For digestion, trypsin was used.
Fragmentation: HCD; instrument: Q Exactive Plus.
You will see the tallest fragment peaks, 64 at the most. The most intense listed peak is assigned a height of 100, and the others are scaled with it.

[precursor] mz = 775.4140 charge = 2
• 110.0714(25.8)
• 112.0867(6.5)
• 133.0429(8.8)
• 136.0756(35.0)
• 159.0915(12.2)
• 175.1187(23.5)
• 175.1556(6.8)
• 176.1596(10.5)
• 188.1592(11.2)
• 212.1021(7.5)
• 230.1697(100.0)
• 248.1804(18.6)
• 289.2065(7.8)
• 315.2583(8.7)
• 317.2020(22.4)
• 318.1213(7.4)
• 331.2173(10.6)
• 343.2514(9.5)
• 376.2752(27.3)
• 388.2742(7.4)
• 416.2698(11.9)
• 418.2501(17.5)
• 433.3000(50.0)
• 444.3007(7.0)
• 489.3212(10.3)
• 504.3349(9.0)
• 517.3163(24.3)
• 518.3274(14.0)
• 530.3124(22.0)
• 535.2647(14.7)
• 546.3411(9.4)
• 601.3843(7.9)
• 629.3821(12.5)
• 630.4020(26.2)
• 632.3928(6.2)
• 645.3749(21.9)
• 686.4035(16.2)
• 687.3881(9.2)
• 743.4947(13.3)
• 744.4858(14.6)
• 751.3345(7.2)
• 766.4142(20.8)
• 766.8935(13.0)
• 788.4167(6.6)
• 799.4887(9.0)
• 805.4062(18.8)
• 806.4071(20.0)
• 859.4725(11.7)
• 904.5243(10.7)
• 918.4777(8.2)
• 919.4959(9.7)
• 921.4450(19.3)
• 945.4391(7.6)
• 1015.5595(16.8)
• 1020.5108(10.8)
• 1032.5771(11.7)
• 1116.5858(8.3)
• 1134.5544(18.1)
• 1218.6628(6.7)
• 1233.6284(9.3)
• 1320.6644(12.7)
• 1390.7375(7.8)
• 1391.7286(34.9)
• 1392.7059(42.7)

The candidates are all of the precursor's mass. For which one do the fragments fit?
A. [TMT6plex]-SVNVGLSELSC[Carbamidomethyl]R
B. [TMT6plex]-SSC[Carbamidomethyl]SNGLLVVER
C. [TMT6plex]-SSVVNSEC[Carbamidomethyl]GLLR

Choose A, [TMT6plex]-SVNVGLSELSC[Carbamidomethyl]R. Count the b and y ions that match: 14 for A, 3 for B and 3 for C.

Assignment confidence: very strong, 99%
Peak labels:
mz,ion
230.17,tag ion
175.12,y1
317.20,b1
530.31,b3
766.41,precursor-H2O(2+)
921.45,y8
1134.55,y10
1015.56,b8
686.40,b5
535.26,y4
766.89,precursor-NH3(2+)
629.38,b4
416.27,b2
1020.51,y9
1233.63,y11
799.49,b6
133.04,imm C(cam)
601.38,a4
289.21,a1
318.12,y2-NH3
388.27,a2
751.33,y6
112.09,imm R-NH3